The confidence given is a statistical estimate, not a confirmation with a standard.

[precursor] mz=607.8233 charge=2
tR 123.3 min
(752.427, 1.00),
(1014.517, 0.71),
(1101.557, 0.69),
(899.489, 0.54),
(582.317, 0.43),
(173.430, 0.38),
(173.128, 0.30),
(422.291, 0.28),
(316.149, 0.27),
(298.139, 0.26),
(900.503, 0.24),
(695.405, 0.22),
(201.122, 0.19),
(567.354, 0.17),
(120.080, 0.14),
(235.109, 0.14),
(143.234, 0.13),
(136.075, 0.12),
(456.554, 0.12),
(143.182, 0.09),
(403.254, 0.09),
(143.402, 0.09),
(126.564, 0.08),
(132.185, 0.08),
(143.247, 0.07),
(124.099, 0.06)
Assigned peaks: y_4 at 422.291, y_5 +C(+57.02) at 582.317, y_6 +L at 695.405, y_7 +G at 752.427, y_8 +F at 899.489, y_9 +D at 1014.517, y_10 +S at 1101.557, b_2 +LS at 201.122, b_3 +D at 316.149, b_3-H2O at 298.139, a_2 at 173.128, Imm-F at 120.080
Candidate: LSDFGLC(+57.02)TGLK(+4.03) - 99%
Bond coverage: 7 of 10

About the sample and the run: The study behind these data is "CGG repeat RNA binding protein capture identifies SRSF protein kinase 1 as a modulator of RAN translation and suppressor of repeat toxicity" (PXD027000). Origin (species): Homo sapiens. Conditions of this sample: strain: HEK293T; material: cells; extract: FLAG pull-down of PP7-tagged RNA. enzyme=trypsin. The spectra come from Orbitrap Fusion, and fragmentation was by HCD.